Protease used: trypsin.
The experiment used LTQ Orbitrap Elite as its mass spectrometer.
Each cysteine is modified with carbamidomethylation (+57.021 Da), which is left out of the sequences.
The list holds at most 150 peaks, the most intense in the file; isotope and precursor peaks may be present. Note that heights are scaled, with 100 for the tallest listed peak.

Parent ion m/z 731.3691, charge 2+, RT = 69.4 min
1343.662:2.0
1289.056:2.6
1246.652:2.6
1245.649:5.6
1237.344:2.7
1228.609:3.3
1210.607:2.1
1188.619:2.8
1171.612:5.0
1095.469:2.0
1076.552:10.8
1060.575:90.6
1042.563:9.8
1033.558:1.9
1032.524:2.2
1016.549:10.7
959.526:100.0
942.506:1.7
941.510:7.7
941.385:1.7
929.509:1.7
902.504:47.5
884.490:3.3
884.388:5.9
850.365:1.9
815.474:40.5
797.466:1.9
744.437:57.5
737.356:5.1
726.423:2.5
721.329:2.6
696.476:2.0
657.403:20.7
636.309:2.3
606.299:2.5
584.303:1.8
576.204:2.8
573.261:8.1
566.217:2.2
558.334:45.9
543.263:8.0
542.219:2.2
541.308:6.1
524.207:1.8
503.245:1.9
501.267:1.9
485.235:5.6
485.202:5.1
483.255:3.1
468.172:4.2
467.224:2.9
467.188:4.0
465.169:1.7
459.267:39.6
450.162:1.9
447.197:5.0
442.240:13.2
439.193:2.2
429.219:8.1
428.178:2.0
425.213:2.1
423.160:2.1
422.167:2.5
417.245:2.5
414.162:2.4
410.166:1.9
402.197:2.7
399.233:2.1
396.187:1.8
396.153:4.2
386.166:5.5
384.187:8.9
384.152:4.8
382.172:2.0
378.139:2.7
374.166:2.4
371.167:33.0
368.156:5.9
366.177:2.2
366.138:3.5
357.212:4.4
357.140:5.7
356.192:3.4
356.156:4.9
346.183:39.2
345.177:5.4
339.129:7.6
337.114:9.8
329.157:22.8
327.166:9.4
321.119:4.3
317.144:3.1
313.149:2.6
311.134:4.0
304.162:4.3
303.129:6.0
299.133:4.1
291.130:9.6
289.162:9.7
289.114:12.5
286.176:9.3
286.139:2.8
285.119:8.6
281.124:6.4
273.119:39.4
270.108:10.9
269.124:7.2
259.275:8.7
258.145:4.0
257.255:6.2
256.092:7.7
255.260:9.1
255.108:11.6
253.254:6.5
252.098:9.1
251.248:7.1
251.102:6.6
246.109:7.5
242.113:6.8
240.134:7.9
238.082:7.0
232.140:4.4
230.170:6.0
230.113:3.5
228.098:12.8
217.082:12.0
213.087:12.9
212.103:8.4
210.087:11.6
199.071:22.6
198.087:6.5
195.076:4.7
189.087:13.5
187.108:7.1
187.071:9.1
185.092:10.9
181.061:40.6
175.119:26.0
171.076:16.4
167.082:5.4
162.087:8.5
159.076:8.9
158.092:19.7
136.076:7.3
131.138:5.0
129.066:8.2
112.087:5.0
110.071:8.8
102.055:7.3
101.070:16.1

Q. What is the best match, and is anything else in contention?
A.
#1 ESGQTGSASVVLGGGR (confidence 99%)

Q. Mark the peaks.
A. 101.070 [immonium Q], 102.055 [a1], 112.087 [immonium R-NH3], 158.092 [y1-NH3], 159.076 [internal-TG], 175.119 [y1], 187.108 [internal-SV], 189.087 [a2], 199.071 [b2-H2O], 212.103 [internal-QT-H2O], 217.082 [b2], 230.113 [internal-QT], 232.140 [y2], 240.134 [internal-ASV-H2O], 246.109 [a3], 255.108 [internal-SGQ-H2O], 256.092 [b3-H2O], 258.145 [internal-ASV], 273.119 [internal-SGQ], 286.176 [internal-SVV], 289.162 [y3], 303.129 [internal-GSAS], 317.144 [internal-TGSA], 329.157 [y4-NH3], 345.177 [internal-SASV], 346.183 [y4], 357.212 [internal-ASVV], 374.166 [internal-SGQT], 384.152 [b4-H2O], 399.233 [y9-H2O²⁺], 442.240 [y5-NH3], 459.267 [y5], 485.202 [b5-H2O], 541.308 [y6-NH3], 542.219 [b6-H2O], 558.334 [y6], 657.403 [y7], 726.423 [y8-H2O], 744.437 [y8], 797.466 [y9-H2O], 815.474 [y9], 884.490 [y10-H2O], 902.504 [y10], 941.510 [y11-H2O], 942.506 [y11-H2O 13C], 959.526 [y11], 1042.563 [y12-H2O], 1060.575 [y12], 1171.612 [y13-NH3], 1245.649 [y14], 1246.652 [y14 13C]

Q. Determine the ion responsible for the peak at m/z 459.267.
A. At m/z 459.267: y5, corresponding to the last 5 residues (LGGGR), charge 1+.

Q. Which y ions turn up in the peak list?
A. y1, y2, y3, y4, y5, y6, y7, y8, y9, y10, y11, y12 and y14.

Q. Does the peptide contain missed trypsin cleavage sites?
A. It has none.